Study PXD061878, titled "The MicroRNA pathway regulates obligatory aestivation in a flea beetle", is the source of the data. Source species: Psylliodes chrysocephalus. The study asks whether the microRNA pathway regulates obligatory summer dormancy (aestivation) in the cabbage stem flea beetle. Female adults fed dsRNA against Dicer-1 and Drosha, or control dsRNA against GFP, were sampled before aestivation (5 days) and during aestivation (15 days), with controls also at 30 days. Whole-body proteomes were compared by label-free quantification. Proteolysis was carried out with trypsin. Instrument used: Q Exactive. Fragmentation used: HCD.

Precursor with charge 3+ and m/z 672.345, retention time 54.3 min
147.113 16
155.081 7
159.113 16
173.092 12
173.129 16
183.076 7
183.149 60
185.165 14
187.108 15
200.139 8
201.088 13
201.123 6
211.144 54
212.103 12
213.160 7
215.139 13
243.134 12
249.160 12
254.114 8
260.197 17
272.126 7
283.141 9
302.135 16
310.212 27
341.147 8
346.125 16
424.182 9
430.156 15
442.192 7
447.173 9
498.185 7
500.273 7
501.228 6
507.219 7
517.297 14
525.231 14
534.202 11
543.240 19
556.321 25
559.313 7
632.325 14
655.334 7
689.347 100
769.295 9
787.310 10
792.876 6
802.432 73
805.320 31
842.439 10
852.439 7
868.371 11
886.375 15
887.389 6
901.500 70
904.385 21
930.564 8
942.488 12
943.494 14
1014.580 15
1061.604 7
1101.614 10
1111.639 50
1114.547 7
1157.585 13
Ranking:
1) EAASTTEDVPIVIGDQEIK (prob. 99%)
Molecular formula: C86H143N21O34 | Calculated mass: 2014.0106 Da | Share of listed intensity explained: 73% | Backbone bonds with an ion: 13 of 18 | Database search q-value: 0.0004 | Protein: Multifunctional fusion protein (PSYICH_LOCUS15693, A0A9P0GGQ2) | Location: 59-77 | Observed mass: 2014.013 Da
Ion assignments: y1 at 147.11 | y2 at 260.20 | y4 at 517.30 | y5 at 632.33 | y6 at 689.35 | y7 at 802.43 | y8 at 901.50 | y9 at 1014.58 | y10 at 1111.64 | y10++ at 556.32 | y18++ at 943.49 | b2 at 201.09 | b3 at 272.13 | b8 at 805.32 | b9 at 904.39 | y4-NH3 at 500.27 | b2-H2O at 183.08 | b3-H2O at 254.11 | b4-H2O at 341.15 | b5-H2O at 442.19 | b6-H2O at 543.24 | b8-H2O at 787.31 | b9-H2O at 886.38 | a2 at 173.09 | internal PI-CO at 183.15 | internal IV-CO at 185.17 | internal PI at 211.14 | internal IV at 213.16 | internal EI-CO at 215.14 | internal EI at 243.13 | internal VPI at 310.21 | internal TED at 346.13 | internal GDQE at 430.16 | internal TTED at 447.17